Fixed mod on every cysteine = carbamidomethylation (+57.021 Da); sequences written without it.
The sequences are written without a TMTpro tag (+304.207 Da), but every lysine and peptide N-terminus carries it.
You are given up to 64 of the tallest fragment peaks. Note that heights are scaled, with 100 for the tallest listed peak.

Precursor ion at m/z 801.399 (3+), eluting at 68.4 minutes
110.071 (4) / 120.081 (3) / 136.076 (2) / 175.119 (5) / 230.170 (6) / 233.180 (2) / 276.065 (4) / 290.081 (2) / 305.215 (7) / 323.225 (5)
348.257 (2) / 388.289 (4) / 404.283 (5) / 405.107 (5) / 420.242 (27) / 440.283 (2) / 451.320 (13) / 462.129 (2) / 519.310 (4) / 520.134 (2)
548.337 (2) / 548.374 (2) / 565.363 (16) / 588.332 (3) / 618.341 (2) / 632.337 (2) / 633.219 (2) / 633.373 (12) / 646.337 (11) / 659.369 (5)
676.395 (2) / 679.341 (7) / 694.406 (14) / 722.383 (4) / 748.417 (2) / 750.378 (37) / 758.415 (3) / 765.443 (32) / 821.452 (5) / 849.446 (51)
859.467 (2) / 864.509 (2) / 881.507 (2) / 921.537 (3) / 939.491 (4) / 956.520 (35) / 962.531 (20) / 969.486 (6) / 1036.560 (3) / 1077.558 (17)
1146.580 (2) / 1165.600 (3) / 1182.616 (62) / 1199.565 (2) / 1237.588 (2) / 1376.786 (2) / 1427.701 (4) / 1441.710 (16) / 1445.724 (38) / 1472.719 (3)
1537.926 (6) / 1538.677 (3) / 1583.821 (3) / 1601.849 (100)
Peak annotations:
451.32 y1
565.36 y2
694.41 y3
765.44 y4
864.51 y5
921.54 y6
1036.56 y7
1165.60 y8
404.28 b1
519.31 b2
679.34 b3
750.38 b4
849.45 b5
962.53 b6
1077.56 b7
1237.59 b8
1538.68 b11
548.34 y2-NH3
676.40 y3-H2O
748.42 y4-NH3
722.38 a4
821.45 a5
405.11 internal DCE
462.13 internal CEDG
520.13 internal DCED
305.22 intact tag
ID: VDCAVLDCEDGVAENK (prob. 99%)
Elemental formula: C87[13C]14H166N22[15N]4O36S2
Intensity explained: 40%
Backbone bonds with an ion: 15 of 15
Source protein: Citramalyl-CoA lyase, mitochondrial (Clybl, Q5I0K3)
Position in protein: 65-80
Precursor neutral mass: 2401.175 Da
Probably co-isolated: DPEPPEPLTFR/2 at m/z 801.43, with y1 175.12, y5 633.37, b3 646.34, y7 859.47, y8 956.52, b6 969.49, y10 1182.62

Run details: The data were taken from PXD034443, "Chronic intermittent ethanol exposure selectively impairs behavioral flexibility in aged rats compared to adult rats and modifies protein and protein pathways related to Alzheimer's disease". The biological material was derived from Rattus norvegicus. Recorded for this sample: material: hippocampus; time: young adult (8 weeks old at start); tmt mix: ethanol gavage and water gavage rats; fraction: 12. Proteolytic enzyme: trypsin. The mass spectrometer was Q Exactive HF.